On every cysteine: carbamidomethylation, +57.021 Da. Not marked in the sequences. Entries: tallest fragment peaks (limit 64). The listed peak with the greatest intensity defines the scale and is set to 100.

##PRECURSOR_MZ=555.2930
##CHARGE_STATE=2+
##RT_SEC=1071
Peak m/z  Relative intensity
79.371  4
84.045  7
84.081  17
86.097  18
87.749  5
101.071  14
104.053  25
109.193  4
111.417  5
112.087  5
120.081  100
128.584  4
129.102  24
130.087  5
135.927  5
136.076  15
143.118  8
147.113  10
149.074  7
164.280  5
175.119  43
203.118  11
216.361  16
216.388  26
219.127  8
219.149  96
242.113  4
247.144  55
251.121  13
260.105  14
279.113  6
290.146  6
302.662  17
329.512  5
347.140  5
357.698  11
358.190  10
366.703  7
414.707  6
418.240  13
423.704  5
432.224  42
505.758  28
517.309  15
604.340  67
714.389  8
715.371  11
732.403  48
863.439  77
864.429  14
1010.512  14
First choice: VFMQSVKDR - 99%
Formula: C48H80N14O14S | Monoisotopic mass: 1108.5699 Da | Precursor error: +1.4 ppm | Backbone bonds with an ion: 8 of 8 | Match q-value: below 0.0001 | Protein: Succinate dehydrogenase [ubiquinone] iron-sulfur subunit, mitochondrial (SDHB1, A0A1Z4EAX0) | Neutral mass: 1108.571 Da | Order taken from the database: none
Assigned peaks: immonium F 120.08, a2 219.15, y7 863.44, y5 604.34, b2 247.14, y6 732.40, y1 175.12, y7^2 432.22, y8^2 505.76, immonium M 104.05, immonium K-17 84.08, y4 517.31, immonium Q 101.07, y8 1010.51, internal MQ 260.11, internal FM-28 251.12, y3 418.24, y6-17 715.37, y6-18^2 357.70, y6-17^2 358.19, y6-18 714.39, y6^2 366.70, immonium Q-17 84.05, y2 290.15, internal FM 279.11, internal MQS 347.14, immonium R-17 112.09

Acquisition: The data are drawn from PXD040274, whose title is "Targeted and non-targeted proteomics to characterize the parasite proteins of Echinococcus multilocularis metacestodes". The sample comes from Echinococcus multilocularis. Sample details: material: metacestode vesicle tissue; method: nanoLC C18, Q Exactive, data-dependent label-free. Digestion protease: trypsin. Fragmentation was done with HCD.